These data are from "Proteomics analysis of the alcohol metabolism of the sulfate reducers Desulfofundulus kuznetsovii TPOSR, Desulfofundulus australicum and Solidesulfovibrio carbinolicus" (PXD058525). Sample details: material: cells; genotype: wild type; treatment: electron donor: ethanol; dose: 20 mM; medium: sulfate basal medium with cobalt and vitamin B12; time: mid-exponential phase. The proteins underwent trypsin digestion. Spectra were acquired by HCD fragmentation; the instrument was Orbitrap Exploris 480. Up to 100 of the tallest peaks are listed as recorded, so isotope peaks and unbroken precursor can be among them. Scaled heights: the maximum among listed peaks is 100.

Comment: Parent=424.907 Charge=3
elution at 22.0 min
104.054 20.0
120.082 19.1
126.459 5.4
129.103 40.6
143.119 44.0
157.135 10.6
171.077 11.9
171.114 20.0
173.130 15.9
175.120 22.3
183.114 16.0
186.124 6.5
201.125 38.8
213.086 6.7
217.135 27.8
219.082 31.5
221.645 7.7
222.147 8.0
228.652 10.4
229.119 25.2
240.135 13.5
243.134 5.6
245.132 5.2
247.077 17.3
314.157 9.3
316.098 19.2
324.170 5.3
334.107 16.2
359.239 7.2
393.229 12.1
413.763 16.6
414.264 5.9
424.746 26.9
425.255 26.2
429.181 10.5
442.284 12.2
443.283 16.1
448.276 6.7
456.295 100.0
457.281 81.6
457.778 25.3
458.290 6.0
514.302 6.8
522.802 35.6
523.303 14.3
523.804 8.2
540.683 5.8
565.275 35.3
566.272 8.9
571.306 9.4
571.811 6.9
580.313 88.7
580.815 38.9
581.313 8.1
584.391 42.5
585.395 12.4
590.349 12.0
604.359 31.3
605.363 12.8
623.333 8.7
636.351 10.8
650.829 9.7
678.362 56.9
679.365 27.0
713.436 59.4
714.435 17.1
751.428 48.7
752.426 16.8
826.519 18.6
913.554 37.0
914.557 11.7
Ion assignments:
175.120 → y1
359.239 → y3
456.295 → y4
228.652 → y4++
584.391 → y5
713.436 → y6
826.519 → y7
413.763 → y7++
913.554 → y8
457.281 → y8++
522.802 → y9++
580.313 → y10++
229.119 → b2
448.276 → y8-H2O++
571.306 → y10-H2O++
429.181 → b4-H2O
201.125 → a2
219.082 → MS internal
243.134 → LE internal
247.077 → DM internal
316.098 → DMS-H2O internal
334.107 → DMS internal
104.054 → imm. M
414.264 → y7++ iso1
457.778 → y8++ iso1
523.303 → y9++ iso1
523.804 → y9++ iso2
571.811 → y10-H2O++ iso1
580.815 → y10++ iso1
581.313 → y10++ iso2
585.395 → y5 iso1
714.435 → y6 iso1
914.557 → y8 iso1
Best match: LDMSLEKPLAR
Match probability: 99%
Also possible: none close
Modified residues: none | Theoretical neutral mass: 1271.6908 Da | Bond coverage: 9 of 10 | Source protein: Uncharacterized protein (C3Y92_16120, A0A4P6HN55) | Observed mass: 1271.699 Da | Stretches of unproven order: L9-A10